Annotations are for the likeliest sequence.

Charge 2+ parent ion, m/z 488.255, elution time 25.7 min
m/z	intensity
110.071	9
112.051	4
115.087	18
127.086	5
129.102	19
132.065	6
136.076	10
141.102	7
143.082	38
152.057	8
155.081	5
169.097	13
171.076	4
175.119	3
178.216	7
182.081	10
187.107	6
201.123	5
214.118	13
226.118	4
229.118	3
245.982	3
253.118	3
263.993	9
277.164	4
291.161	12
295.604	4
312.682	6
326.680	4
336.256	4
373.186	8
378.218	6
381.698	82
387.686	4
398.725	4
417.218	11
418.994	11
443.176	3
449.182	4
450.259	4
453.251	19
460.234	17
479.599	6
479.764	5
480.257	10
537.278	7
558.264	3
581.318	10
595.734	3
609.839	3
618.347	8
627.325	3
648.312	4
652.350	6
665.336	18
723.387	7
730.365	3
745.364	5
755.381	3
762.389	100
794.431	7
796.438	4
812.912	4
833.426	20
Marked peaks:
| m/z | ion |
|---|---|
| 182.081 | y(1) |
| 253.118 | y(2) |
| 537.278 | y(4) |
| 665.336 | y(5) |
| 762.389 | y(6) |
| 381.698 | y(6)^2 |
| 833.426 | y(7) |
| 417.218 | y(7)^2 |
| 143.082 | b(2) |
| 214.118 | b(3) |
| 723.387 | b(7) |
| 794.431 | b(8) |
| 648.312 | y(5)-NH3 |
| 745.364 | y(6)-NH3 |
| 373.186 | y(6)-NH3^2 |
| 115.087 | a(2) |
| 141.102 | internal AP-CO |
| 169.097 | internal AP |
| 226.118 | internal PQ |
| 581.318 | internal PQRQA |
| 136.076 | immonium Y |
Candidate: AAAPQRQAY, probability 0.99
Chemical formula: C42H66N14O13 | Theoretical neutral mass: 974.4934 Da | Bond coverage: 6 of 8 | Observed mass: 974.495 Da

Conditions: The biological material was derived from Homo sapiens. Experimental condition: extract: HLA-I bound peptides (immunoprecipitation). Undigested sample; no protease applied. The instrument was Orbitrap Fusion Lumos, and the fragmentation method was HCD.